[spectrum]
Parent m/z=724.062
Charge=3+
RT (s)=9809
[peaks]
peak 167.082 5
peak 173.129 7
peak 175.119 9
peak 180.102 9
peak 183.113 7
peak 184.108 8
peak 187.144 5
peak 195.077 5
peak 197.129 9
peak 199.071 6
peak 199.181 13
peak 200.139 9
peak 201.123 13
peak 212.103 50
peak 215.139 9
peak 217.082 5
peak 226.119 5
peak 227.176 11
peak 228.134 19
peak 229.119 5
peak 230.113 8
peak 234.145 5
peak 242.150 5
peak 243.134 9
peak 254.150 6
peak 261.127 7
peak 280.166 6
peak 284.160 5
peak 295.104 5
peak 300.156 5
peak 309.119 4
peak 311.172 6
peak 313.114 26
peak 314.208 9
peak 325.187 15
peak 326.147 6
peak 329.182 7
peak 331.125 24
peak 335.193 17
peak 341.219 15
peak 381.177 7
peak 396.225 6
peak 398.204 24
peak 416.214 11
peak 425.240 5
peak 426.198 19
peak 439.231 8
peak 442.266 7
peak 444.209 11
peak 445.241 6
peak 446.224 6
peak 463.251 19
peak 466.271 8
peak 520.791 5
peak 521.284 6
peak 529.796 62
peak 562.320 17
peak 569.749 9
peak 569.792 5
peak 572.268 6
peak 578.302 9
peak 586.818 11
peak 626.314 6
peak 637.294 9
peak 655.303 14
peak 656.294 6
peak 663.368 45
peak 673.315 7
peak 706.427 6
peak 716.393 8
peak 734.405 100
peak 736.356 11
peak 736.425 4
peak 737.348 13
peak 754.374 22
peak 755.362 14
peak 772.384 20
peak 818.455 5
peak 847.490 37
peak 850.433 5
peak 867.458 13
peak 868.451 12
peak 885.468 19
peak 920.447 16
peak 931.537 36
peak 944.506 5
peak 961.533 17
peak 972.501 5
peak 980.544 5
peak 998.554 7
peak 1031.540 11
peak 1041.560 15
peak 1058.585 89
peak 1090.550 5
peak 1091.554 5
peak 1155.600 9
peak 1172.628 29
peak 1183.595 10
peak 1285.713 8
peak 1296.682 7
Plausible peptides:
* ESNIQTVLINPNIATVQTSK (confidence 0.99)
Modified residues: none; Formula: C93H160N26O33; Share of listed intensity explained: 75%; Bonds covered: 17 of 19; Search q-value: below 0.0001; Taxon: Drosophila melanogaster; Residues the ladder does not order: E1-S2, S19-K20
Peak assignments:
m/z 734.41: y7
m/z 1058.59: y10
m/z 529.80: y10^2
m/z 212.10: int NP
m/z 663.37: y6
m/z 847.49: y8
m/z 1172.63: y11
m/z 313.11: b3-H2O
m/z 331.13: b3
m/z 754.37: b7-H2O
m/z 772.38: b7
m/z 426.20: b4-H2O
m/z 463.25: y4
m/z 228.13: int NI
m/z 885.47: b8
m/z 961.53: y9
m/z 562.32: y5
m/z 335.19: y3
m/z 325.19: int INP
m/z 341.22: int LIN
m/z 1041.56: y10-NH3
m/z 655.30: b6-H2O
m/z 755.36: b7-NH3
m/z 867.46: b8-H2O
m/z 201.12: int TV
m/z 199.18: int LI-CO
m/z 227.18: int LI
m/z 586.82: y11^2
m/z 444.21: b4
m/z 416.21: a4
m/z 314.21: int TVL
m/z 1155.60: y11-NH3
m/z 578.30: y11-NH3^2
m/z 200.14: int NI-CO
m/z 439.23: int INPN
m/z 716.39: y7-H2O
m/z 230.11: int QT
m/z 1285.71: y12
m/z 184.11: int NP-CO
m/z 329.18: int QTV
m/z 673.32: b6
m/z 442.27: int IQTV
m/z 173.13: int TV-CO
m/z 998.55: b9
m/z 183.11: int TV-H2O
m/z 446.22: y4-NH3
m/z 396.23: int PNIA
m/z 521.28: y10-NH3^2
m/z 572.27: b5
m/z 326.15: int NPN
m/z 656.29: b6-NH3
m/z 311.17: int QTV-H2O
m/z 199.07: b2-H2O
m/z 445.24: y4-H2O
m/z 520.79: y10-H2O^2
m/z 242.15: int IQ
m/z 234.15: y2
m/z 217.08: b2
m/z 980.54: b9-H2O
m/z 944.51: y9-NH3

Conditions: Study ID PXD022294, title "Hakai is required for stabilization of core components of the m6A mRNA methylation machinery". The sample under study is from Drosophila melanogaster. Conditions of this sample: strain: S2R+; material: cells; genotype: control knockdown (lacZ dsRNA). Protease: trypsin. Fragmentation: HCD; instrument: Q Exactive Plus.